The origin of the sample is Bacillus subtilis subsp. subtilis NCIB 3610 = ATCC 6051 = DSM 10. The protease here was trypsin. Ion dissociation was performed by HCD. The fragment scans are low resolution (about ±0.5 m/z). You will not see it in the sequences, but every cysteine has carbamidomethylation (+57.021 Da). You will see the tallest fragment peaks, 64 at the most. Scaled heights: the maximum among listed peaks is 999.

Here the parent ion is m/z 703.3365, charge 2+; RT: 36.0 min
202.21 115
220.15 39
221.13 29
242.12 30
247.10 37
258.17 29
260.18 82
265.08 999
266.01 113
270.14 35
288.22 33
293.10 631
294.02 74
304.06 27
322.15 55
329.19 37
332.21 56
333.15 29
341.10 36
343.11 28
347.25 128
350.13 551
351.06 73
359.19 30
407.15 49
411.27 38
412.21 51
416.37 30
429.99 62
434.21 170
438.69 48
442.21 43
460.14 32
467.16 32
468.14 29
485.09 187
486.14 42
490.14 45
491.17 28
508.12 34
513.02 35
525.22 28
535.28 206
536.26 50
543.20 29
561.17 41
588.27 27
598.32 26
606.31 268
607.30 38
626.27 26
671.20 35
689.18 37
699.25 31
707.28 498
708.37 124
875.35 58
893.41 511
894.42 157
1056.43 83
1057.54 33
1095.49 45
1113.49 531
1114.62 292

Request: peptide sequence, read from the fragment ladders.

For precursor m/z 703.3365 and charge 2+: neutral mass 1404.658 Da.

y ladder, read from the C-terminal end, beginning with water plus a proton (19.018):
y2 260.18: +241.16 = a gap consistent with K/Q + L/I
y3 347.25: +87.07 = S
y4 434.21: +86.96 = S
y5 535.28: +101.07 = T
y6 606.31: +71.03 = A
y7 707.28: +100.97 = T
y8 893.41: +186.13 = W
y9 1056.43: +163.02 = Y
y10 1113.49: +57.06 = G
From the last y ion to the whole peptide (MH+): 292.18 = a gap consistent with E + Y

b ladder as read from the N-terminus, with a proton (1.007) as the base:
b2 293.10: +292.09 = a gap consistent with E + Y
b3 350.13: +57.03 = G
b5 699.25: +349.12 = a gap consistent with W + Y

So far the sequence reads <gap 292.09>GYWTATSS<gap 241.16>, with masses in place of the unread parts.

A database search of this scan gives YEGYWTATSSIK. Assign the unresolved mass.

The gap of 292.09 is YE, calculated 292.106.
The gap of 241.16 is IK, calculated 241.179.
Total: 1404.656 Da calculated, 1404.658 Da from the precursor.

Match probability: 0.99
Annotated peaks: 260.18 = y2 | 347.25 = y3 | 434.21 = y4 | 535.28 = y5 | 606.31 = y6 | 707.28 = y7 | 893.41 = y8 | 1056.43 = y9 | 1113.49 = y10 | 293.10 = b2 | 350.13 = b3 | 699.25 = b5 | 242.12 = y2-H2O | 329.19 = y3-H2O | 588.27 = y6-H2O | 875.35 = y8-H2O | 1095.49 = y10-H2O | 332.21 = b3-H2O | 265.08 = a2 | 322.15 = a3 | 485.09 = a4 | 671.20 = a5 | 351.06 = b3 13C | 536.26 = y5 13C | 607.30 = y6 13C | 708.37 = y7 13C | 894.42 = y8 13C | 1057.54 = y9 13C | 1114.62 = y10 13C